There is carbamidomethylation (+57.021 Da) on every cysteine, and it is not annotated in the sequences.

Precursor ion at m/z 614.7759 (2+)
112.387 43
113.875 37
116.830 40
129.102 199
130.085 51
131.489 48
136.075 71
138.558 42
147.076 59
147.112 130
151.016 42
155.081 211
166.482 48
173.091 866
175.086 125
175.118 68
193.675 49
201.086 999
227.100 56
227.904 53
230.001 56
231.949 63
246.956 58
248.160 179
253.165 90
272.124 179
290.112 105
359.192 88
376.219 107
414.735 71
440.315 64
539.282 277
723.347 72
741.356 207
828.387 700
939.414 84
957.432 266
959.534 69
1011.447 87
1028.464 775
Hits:
1. AEAESW(ox)YQTK	0.90
Monoisotopic mass: 1227.5408 Da; Precursor error: -2.9 ppm; Explained intensity: 80%
Peaks accounted for: 129.102 (y1-18), 130.085 (y1-17), 136.075 (immonium Y), 147.112 (y1), 173.091 (a2), 201.086 (b2), 248.160 (y2), 272.124 (b3), 290.112 (internal SW(ox)), 359.192 (y3-17), 376.219 (y3), 539.282 (y4), 723.347 (y5-18), 741.356 (y5), 828.387 (y6), 939.414 (y7-18), 957.432 (y7), 1011.447 (y8-17), 1028.464 (y8)

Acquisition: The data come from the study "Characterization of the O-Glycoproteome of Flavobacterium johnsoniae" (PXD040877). The origin of the sample is Flavobacterium johnsoniae UW101. Experimental condition: strain: UW101; extract: SDS-PAGE gel bands, trypsin digest. The digest was prepared with trypsin. The experiment used Orbitrap Fusion Lumos as its mass spectrometer.